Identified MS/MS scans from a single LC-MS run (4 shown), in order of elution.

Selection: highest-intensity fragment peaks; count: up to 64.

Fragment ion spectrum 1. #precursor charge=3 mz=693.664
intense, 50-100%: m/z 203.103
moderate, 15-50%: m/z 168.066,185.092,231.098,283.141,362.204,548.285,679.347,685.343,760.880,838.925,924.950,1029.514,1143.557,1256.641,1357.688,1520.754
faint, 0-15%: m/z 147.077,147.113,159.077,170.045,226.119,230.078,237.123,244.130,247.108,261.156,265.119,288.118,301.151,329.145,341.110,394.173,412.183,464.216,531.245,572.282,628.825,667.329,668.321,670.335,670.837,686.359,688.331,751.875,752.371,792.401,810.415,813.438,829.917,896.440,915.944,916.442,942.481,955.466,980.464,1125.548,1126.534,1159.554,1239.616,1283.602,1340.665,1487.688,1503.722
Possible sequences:
1. TEGDGVYTLNSEKHWTNK (firm)
Matched peaks:
147.113	y1
261.156	y2
362.204	y3
548.285	y4
685.343	y5
813.438	y6
942.481	y7
1029.514	y8
1143.557	y9
572.282	y9++
1256.641	y10
628.825	y10++
1357.688	y11
679.347	y11++
1520.754	y12
760.880	y12++
810.415	y13++
838.925	y14++
896.440	y15++
924.950	y16++
231.098	b2
288.118	b3
244.130	y2-NH3
667.329	y5-H2O
668.321	y5-NH3
1125.548	y9-H2O
1126.534	y9-NH3
1239.616	y10-NH3
1340.665	y11-NH3
670.837	y11-NH3++
1503.722	y12-NH3
751.875	y12-H2O++
752.371	y12-NH3++
829.917	y14-H2O++
915.944	y16-H2O++
916.442	y16-NH3++
980.464	y17-H2O++
203.103	a2
230.078	internal-GDG
237.123	internal-YT-CO
247.108	internal-YT-H2O
265.119	internal-YT
329.145	internal-GDGV

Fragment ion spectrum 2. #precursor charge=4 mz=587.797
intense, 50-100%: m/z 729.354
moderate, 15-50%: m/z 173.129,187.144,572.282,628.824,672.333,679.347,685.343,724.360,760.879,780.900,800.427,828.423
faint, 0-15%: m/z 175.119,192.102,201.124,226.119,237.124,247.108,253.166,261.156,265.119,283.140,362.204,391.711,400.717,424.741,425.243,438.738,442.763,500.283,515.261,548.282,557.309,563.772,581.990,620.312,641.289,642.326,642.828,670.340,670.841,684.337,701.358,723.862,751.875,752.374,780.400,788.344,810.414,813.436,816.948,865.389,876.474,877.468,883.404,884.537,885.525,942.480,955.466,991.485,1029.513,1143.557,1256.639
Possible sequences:
1. LRTEGDGVYTLNSEKHWTNK (firm)
Matched peaks:
261.156	y2
362.204	y3
548.282	y4
685.343	y5
813.436	y6
942.480	y7
1029.513	y8
515.261	y8++
1143.557	y9
572.282	y9++
1256.639	y10
628.824	y10++
679.347	y11++
760.879	y12++
810.414	y13++
500.283	b4
557.309	b5
672.333	b6
729.354	b7
828.423	b8
991.485	b9
563.772	y9-NH3++
620.312	y10-NH3++
670.340	y11-H2O++
670.841	y11-NH3++
751.875	y12-H2O++
253.166	b2-NH3
701.358	a7
800.427	a8
237.124	internal-YT-CO
247.108	internal-YT-H2O
265.119	internal-YT
752.374	y12-H2O++ 13C

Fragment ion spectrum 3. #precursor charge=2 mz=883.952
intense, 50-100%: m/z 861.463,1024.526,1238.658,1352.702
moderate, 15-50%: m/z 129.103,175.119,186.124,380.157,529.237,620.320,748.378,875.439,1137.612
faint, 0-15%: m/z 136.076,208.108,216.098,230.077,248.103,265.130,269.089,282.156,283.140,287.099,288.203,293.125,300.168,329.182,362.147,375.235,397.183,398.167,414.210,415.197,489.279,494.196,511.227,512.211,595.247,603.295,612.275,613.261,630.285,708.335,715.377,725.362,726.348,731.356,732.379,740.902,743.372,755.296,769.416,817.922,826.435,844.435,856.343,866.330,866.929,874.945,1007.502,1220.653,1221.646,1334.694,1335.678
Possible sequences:
1. DNGKNTLYLQMNSLR (firm)
Matched peaks:
175.119	y1
288.203	y2
375.235	y3
489.279	y4
620.320	y5
748.378	y6
861.463	y7
1024.526	y8
1137.612	y9
1238.658	y10
1352.702	y11
740.902	y12++
769.416	y13++
826.435	y14++
230.077	b2
287.099	b3
415.197	b4
529.237	b5
630.285	b6
743.372	b7
603.295	y5-NH3
731.356	y6-NH3
844.435	y7-NH3
1007.502	y8-NH3
1220.653	y10-H2O
1334.694	y11-H2O
1335.678	y11-NH3
817.922	y14-NH3++
269.089	b3-H2O
397.183	b4-H2O
398.167	b4-NH3
511.227	b5-H2O
512.211	b5-NH3
612.275	b6-H2O
613.261	b6-NH3
725.362	b7-H2O
726.348	b7-NH3
715.377	a7
874.945	prec-H2O++
875.439	prec-NH3++
186.124	internal-GK
216.098	internal-NT
300.168	internal-NGK
329.182	internal-NTL
414.210	internal-NGKN
136.076	Y immonium

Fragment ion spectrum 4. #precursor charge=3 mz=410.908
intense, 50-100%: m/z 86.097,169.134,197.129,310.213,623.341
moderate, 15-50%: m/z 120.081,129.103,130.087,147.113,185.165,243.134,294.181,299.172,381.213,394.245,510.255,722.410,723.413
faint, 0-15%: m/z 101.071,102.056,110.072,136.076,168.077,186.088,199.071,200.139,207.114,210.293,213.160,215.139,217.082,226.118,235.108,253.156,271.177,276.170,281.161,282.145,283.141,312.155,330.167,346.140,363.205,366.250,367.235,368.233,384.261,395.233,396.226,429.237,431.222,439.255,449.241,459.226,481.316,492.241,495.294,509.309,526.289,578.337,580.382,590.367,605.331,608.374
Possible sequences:
1. QGLLPVLESFK (firm)
Matched peaks:
147.113	y1
294.181	y2
381.213	y3
510.255	y4
623.341	y5
722.410	y6
186.088	b2
299.172	b3
509.309	b5
608.374	b6
129.103	y1-H2O
130.087	y1-NH3
276.170	y2-H2O
363.205	y3-H2O
492.241	y4-H2O
605.331	y5-H2O
168.077	b2-H2O
281.161	b3-H2O
282.145	b3-NH3
394.245	b4-H2O
395.233	b4-NH3
590.367	b6-H2O
101.071	a1
271.177	a3
481.316	a5
580.382	a6
169.134	internal-PV-CO
185.165	internal-VL-CO
197.129	internal-PV
199.071	internal-ES-H2O
207.114	internal-SF-CO
213.160	internal-VL
215.139	internal-LE-CO
217.082	internal-ES
235.108	internal-SF
243.134	internal-LE
310.213	internal-LPV
312.155	internal-LES-H2O
330.167	internal-LES
429.237	internal-VLES
439.255	internal-PVLE
526.289	internal-PVLES
86.097	L/I immonium
102.056	E immonium
120.081	F immonium

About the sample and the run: Species sampled: Ursus arctos arctos. EDTA plasma denatured with deoxycholate, reduced, alkylated, 50K MWCO filtration, permeate trypsin digested, StageTip desalted; nanoLC (C18, 60 min gradient) Q Exactive HF, data-dependent top-20 HCD, positive mode. Sample details: material: blood plasma (EDTA); extract: 50K MWCO filter permeate. Protein cleavage by trypsin. Measured on Q Exactive HF (HCD).